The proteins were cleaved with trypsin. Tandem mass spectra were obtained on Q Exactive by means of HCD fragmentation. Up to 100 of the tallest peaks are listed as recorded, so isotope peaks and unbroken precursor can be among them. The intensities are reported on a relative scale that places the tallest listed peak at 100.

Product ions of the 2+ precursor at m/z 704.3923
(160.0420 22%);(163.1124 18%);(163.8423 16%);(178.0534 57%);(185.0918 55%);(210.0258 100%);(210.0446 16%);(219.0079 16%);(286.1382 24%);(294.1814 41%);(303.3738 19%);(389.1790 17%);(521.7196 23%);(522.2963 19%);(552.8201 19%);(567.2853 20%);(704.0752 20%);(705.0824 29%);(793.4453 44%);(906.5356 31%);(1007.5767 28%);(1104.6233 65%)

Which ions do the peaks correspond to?
294.1814 → y(2)
522.2963 → y(4)
793.4453 → y(7)
906.5356 → y(8)
1007.5767 → y(9)
1104.6233 → y(10)
552.8201 → y(10) 2+
185.0918 → b(2)-H2O
286.1382 → b(3)-H2O

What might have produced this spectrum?
1. TTTPTLSAIVEFK (near certain)

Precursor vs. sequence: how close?
Expected m/z 704.3901; deviation +3.1 ppm.

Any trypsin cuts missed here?
No missed sites.